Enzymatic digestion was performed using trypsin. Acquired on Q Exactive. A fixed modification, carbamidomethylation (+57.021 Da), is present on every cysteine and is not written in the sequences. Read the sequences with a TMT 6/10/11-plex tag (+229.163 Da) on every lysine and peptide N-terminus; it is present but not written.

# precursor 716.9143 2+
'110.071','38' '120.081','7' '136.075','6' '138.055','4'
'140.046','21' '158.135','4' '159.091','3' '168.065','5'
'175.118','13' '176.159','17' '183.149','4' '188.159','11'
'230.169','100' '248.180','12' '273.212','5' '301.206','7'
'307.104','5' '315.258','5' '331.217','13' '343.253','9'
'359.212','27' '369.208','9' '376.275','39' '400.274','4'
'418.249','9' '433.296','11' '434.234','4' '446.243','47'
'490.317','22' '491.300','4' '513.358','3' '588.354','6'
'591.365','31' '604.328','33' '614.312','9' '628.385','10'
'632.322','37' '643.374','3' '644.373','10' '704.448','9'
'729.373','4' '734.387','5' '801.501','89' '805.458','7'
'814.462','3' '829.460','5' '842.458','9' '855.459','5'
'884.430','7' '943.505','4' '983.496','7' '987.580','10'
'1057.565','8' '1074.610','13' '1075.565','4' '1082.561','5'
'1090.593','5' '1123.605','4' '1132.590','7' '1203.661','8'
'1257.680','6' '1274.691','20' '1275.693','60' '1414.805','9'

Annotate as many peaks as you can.
376.275 (y1) | 433.296 (y2) | 490.317 (y3) | 591.365 (y4) | 704.448 (y5) | 801.501 (y6) | 987.580 (y7) | 1074.610 (y8) | 359.212 (b1) | 446.243 (b2) | 632.322 (b3) | 729.373 (b4) | 842.458 (b5) | 943.505 (b6) | 614.312 (b3-H2O) | 331.217 (a1) | 418.249 (a2) | 604.328 (a3) | 814.462 (a5) | 159.091 (imm W) | 230.169 (whole tag)

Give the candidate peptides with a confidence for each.
ESWPITGGK
Match confidence: secure, 99%
Not ruled out: none in contention